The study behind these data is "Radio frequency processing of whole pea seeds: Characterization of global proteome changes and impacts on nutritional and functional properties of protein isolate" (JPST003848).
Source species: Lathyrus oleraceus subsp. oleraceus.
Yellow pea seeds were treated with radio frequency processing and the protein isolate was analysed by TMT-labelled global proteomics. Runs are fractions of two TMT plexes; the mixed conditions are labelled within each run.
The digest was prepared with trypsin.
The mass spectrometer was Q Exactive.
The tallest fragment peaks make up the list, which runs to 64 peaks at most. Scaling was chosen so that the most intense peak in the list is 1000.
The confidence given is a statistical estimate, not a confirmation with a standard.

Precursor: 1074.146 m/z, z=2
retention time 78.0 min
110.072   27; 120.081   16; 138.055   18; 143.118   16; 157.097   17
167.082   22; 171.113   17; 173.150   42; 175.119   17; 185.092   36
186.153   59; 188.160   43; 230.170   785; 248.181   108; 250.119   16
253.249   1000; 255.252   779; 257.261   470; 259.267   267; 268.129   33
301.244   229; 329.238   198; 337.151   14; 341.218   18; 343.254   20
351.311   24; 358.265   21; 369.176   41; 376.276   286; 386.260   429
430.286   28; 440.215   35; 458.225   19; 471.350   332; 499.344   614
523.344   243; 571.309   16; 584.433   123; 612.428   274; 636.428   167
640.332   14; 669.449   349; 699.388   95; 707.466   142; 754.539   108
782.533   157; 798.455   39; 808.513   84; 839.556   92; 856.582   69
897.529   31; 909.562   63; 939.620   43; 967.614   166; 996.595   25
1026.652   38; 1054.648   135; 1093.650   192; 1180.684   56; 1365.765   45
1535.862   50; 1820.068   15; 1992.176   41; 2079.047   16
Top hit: (+229.16)-VGLIGLGQSPSTTALFK(+229.16) (confidence 99%)
Mods: a TMT 6/10/11-plex tag on the N-terminus and a TMT 6/10/11-plex tag on K17 | Molecular formula: C93[13C]8H169N21[15N]2O27 | Backbone bonds with an ion: 16 of 16 | Protein: Cytosol aminopeptidase domain-containing protein (KIW84_040262, A0A9D4X719) | Location: 150-166 | Residues the ladder does not order: none
Explained peaks:
110.072   27 n/a; 120.081   16 imm. F; 138.055   18 n/a; 143.118   16 int(GL-CO); 157.097   17 int(SP-CO)
167.082   22 int(SP-H2O); 171.113   17 int(GL); 173.150   42 n/a; 175.119   17 n/a; 185.092   36 int(SP)
186.153   59 n/a; 188.160   43 n/a; 230.170   785 cleaved tag; 248.181   108 n/a; 250.119   16 n/a
253.249   1000 n/a; 255.252   779 n/a; 257.261   470 n/a; 259.267   267 n/a; 268.129   33 n/a
301.244   229 a1; 329.238   198 b1; 337.151   14 n/a; 341.218   18 int(GLIG); 343.254   20 n/a
351.311   24 n/a; 358.265   21 a2; 369.176   41 n/a; 376.276   286 y1; 386.260   429 b2
430.286   28 n/a; 440.215   35 n/a; 458.225   19 int(PSTTA); 471.350   332 a3; 499.344   614 b3
523.344   243 y2; 571.309   16 int(PSTTAL); 584.433   123 a4; 612.428   274 b4; 636.428   167 y3
640.332   14 n/a; 669.449   349 b5; 699.388   95 n/a; 707.466   142 y4; 754.539   108 a6
782.533   157 b6; 798.455   39 n/a; 808.513   84 y5; 839.556   92 b7; 856.582   69 n/a
897.529   31 n/a; 909.562   63 y6; 939.620   43 a8; 967.614   166 b8; 996.595   25 y7
1026.652   38 a9; 1054.648   135 b9; 1093.650   192 y8; 1180.684   56 y9; 1365.765   45 y11
1535.862   50 y13; 1820.068   15 n/a; 1992.176   41 n/a; 2079.047   16 n/a